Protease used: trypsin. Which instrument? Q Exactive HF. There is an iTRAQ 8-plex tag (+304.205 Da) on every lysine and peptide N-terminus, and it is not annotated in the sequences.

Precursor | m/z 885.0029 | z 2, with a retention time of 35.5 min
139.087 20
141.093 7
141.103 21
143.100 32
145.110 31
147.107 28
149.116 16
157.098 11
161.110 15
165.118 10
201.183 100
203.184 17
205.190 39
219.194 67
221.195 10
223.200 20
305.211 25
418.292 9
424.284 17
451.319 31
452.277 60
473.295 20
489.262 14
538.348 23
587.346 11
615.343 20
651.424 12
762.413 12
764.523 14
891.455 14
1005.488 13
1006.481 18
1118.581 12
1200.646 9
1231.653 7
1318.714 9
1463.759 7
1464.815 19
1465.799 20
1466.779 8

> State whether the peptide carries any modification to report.
No modification to report.

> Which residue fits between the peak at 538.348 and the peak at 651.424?
The gap is 113.076, which matches leucine or isoleucine (L/I), residue mass 113.084.

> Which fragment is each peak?
tag ion (305.211), a1 (424.284), y1 (451.319), b1 (452.277), y2 (538.348), a2 (587.346), b2 (615.343), y3 (651.424), b3 (762.413), y4 (764.523), b4 (891.455), b5 (1005.488), b6 (1118.581), b7 (1231.653), b8 (1318.714)

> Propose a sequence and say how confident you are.
FYFENLLSK
Assignment confidence: 99%

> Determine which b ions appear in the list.
b1, b2, b3, b4, b5, b6, b7 and b8.

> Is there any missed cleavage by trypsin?
None were missed.

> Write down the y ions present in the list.
y1, y2, y3 and y4.